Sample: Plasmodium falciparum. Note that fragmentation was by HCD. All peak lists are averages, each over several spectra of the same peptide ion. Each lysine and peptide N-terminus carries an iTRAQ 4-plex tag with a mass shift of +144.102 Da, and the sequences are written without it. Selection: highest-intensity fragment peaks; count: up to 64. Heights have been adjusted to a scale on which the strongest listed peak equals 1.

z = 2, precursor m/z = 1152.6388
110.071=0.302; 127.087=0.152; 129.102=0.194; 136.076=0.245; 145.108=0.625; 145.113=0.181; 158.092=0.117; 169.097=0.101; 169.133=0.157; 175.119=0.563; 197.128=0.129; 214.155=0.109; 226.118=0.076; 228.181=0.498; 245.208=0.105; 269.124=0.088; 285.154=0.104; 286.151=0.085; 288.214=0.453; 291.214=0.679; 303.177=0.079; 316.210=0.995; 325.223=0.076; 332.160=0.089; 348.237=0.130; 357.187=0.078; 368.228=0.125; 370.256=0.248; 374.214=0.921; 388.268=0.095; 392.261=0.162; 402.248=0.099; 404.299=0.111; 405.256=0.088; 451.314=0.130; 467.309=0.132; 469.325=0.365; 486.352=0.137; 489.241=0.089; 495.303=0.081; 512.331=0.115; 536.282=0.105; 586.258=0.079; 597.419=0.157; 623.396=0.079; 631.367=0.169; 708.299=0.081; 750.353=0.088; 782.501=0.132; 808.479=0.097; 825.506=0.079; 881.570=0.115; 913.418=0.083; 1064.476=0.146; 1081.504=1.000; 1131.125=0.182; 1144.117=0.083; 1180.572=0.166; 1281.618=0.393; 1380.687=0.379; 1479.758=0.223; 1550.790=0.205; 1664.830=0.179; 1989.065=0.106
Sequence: KVTHAVVTVPAYFNDAQR
Certainty: likely
Also possible: VKTHAVVTVPAYFNDAQR [long shot]
These differ by one swap of neighbours.
Labelled peaks, taking the likeliest candidate:
y9	1081.50
y3	374.21
tag ion	145.11
y1	175.12
y11	1281.62
y12	1380.69
immonium H	110.07
immonium Y	136.08
y13	1479.76
y14	1550.79
y10	1180.57
int VP-CO	169.13
y9-NH3	1064.48
int VP	197.13
y1-NH3	158.09
int PA	169.10
int PAY	332.16
y4	489.24
y6	750.35
y2-NH3	286.15
precursor-NH3²⁺	1144.12
y7	913.42
int PAYFND	708.30
y2	303.18
y5-NH3	586.26
y3-NH3	357.19